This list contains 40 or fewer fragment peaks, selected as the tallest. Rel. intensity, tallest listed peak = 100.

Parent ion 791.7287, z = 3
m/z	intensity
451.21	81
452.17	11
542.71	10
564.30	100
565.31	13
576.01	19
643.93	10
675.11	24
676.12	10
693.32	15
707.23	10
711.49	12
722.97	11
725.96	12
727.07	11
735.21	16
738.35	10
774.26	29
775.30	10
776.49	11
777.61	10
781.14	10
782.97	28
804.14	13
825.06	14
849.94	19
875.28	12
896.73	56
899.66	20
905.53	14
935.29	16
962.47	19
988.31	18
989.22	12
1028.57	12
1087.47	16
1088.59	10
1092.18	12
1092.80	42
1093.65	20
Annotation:
451.21,y1
452.17,y1 M+1
564.30,y2
565.31,y2 M+1
576.01,b5
643.93,y8++
675.11,b6
676.12,b6 M+1
693.32,y9++ or y3-H2O
711.49,y3
781.14,b14++
804.14,b7
849.94,y12++
875.28,b8
899.66,y13++
905.53,b16++
935.29,y14++
988.31,b9
989.22,b9 M+1
1028.57,y6
1087.47,b10
1088.59,b10 M+1
1092.80,y17++
Candidate: [Acetyl]-M[Oxidation]EGEAVEAIVEESETFIK[TMTpro] (confidence 99%)
Modifications: acetylation on the N-terminus, oxidation on M1 and a TMTpro tag on K18 | Elemental formula: C97[13C]7H166N20[15N]2O38S | Error: +0.5 ppm | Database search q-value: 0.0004 | Observed mass: 2372.164 Da | Residues the ladder does not order: E2-E4, S13-E14

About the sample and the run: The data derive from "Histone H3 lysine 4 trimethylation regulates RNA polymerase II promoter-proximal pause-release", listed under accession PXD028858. The origin of the sample is Mus musculus. Sample details: strain: E14 embryonic stem cells, DPY30-mAID; material: cells; extract: immunoprecipitate; mixed conditions: vehicle (DMSO) 0 h and auxin 8 h; anti-RNA polymerase II and IgG control pull-downs. Digestion was done with trypsin. The fragmentation method was CID, and the measurements were made on Orbitrap Fusion Lumos. Expect fragment mass errors of up to 0.5 m/z.